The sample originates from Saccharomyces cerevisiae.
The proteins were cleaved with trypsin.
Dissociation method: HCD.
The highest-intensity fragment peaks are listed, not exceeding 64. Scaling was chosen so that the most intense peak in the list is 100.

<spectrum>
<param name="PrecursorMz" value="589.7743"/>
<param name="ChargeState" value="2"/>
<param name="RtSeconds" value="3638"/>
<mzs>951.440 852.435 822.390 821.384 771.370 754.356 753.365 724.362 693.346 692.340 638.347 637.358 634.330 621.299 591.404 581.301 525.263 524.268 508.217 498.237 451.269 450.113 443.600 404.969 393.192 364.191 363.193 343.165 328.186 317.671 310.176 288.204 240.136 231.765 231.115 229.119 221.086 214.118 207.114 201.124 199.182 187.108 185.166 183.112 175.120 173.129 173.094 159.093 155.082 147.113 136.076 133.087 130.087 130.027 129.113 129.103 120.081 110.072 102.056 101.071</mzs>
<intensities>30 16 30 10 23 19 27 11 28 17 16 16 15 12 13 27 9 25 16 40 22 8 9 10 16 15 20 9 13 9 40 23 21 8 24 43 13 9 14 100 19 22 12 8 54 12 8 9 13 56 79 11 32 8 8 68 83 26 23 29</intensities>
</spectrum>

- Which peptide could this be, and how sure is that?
  DLEEALDSMR, 0.99

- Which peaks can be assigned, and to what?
  * 102.056 = Imm-E
* 129.113 = Imm-R
* 175.120 = y1
* 201.124 = a2
* 229.119 = b2
* 393.192 = y3
* 508.217 = y4
* 621.299 = y5
* 692.340 = y6
* 821.384 = y7

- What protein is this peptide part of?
  Catabolic L-serine/threonine dehydratase (CHA1, P25379), residues 325 to 334.